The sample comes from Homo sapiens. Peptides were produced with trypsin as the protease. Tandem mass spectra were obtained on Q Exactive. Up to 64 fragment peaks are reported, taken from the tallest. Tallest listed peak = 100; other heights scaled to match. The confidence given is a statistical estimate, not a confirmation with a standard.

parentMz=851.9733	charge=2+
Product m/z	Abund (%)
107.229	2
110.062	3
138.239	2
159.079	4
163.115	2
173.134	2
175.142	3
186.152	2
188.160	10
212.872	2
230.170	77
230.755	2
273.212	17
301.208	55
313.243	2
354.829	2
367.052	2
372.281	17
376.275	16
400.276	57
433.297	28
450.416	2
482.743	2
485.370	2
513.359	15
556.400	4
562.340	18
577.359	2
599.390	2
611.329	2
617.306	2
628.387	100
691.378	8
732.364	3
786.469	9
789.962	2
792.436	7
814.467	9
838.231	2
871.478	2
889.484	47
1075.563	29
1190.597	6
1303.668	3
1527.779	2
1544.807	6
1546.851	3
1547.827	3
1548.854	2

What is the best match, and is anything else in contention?
(+229.16)-AVIDWPTEEGK(+229.16), 0.99

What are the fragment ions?
230.170 [cleaved tag], 273.212 [a1], 301.208 [b1], 372.281 [a2], 376.275 [y1], 400.276 [b2], 433.297 [y2], 485.370 [a3], 513.359 [b3], 562.340 [y3], 628.387 [b4], 691.378 [y4], 786.469 [a5], 792.436 [y5], 814.467 [b5], 871.478 [y6-H2O], 889.484 [y6], 1075.563 [y7], 1190.597 [y8], 1303.668 [y9]

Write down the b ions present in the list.
b1, b2, b3, b4 and b5.

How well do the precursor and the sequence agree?
Error -1.3 ppm vs. calculated m/z 851.9744.